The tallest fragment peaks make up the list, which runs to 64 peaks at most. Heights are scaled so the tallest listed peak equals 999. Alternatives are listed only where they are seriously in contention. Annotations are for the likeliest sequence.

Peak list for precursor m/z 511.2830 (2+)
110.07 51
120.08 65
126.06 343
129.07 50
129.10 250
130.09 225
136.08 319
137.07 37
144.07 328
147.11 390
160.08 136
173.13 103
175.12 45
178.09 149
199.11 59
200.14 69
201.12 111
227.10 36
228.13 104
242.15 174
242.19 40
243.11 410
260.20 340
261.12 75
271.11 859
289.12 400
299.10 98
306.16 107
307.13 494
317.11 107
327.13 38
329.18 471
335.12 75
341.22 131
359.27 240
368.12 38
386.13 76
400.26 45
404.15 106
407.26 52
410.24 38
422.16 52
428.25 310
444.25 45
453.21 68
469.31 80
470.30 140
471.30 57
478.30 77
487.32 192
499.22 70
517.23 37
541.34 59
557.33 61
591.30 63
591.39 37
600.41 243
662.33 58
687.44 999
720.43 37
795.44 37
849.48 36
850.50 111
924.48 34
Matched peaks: 147.11: y1 +K | 260.20: y2 +L | 359.27: y3 +V | 487.32: y4 +Q | 600.41: y5 +L | 687.44: y6 +S | 850.50: y7 +Y | 335.12: b2 +(+42.01)-EY | 422.16: b3 +S | 129.10: y1-H2O | 130.09: y1-NH3 | 242.19: y2-H2O | 469.31: y4-H2O | 470.30: y4-NH3 | 317.11: b2-H2O | 404.15: b3-H2O | 517.23: b4-H2O | 144.07: a1 | 307.13: a2 | 173.13: SL-CO internal | 200.14: QV-CO internal | 201.12: SL internal | 228.13: QV internal | 242.15: LQ internal | 329.18: SLQ internal | 341.22: LQV internal | 428.25: SLQV internal | 136.08: imm(Y)
Peptide: (+42.01)-EYSLQVLK
Certainty: highly likely
Modifications: acetylation on the N-terminus | Elemental formula: C47H76N10O15 | Theoretical neutral mass: 1020.5492 Da | Mass error: +2.2 ppm | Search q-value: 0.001 | From protein: Serine hydroxymethyltransferase, mitochondrial (SHMT2, P34897) | Protein positions: 349-356 | Protein's organism: Homo sapiens

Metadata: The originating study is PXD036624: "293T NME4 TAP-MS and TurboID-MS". organism=Homo sapiens. Sample details: strain: HEK293T; material: cells; treatment: bait: NME4. Proteins were subjected to digestion with trypsin. Fragment spectra were generated by HCD and measured on Q Exactive HF.